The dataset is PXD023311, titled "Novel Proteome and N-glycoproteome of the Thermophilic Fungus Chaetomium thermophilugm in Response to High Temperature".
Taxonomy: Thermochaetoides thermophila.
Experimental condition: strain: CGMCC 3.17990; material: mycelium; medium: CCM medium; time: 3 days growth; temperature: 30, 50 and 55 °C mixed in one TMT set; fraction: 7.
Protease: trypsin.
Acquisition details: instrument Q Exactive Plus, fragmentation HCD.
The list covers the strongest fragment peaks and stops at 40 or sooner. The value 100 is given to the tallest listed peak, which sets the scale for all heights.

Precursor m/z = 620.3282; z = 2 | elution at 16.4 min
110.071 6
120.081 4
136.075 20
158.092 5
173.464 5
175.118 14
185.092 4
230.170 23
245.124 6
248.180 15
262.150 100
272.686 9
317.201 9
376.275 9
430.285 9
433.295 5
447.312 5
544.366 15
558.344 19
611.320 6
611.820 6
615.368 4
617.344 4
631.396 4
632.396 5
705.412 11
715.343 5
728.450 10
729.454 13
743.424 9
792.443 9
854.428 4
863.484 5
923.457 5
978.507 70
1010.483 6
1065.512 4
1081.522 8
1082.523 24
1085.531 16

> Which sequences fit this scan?
[TMT6plex]-SLQFSADSR [confident]

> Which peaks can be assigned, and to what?
imm. F at 120.081; y1-NH3 at 158.092; y1 at 175.118; tag ion at 230.170; y2-NH3 at 245.124; y2 at 262.150; b1 at 317.201; b2 at 430.285; b3 at 558.344; p-H2O 2+ at 611.320; p-NH3 2+ at 611.820; b4 at 705.412; b5 at 792.443; b6 at 863.484; y8 at 923.457; b7 at 978.507

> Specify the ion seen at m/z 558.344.
m/z 558.344 = b3; the first 3 residues (SLQ), charge 1+.

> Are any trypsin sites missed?
No missed sites.

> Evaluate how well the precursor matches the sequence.
Calc. m/z 620.3302, error -3.2 ppm.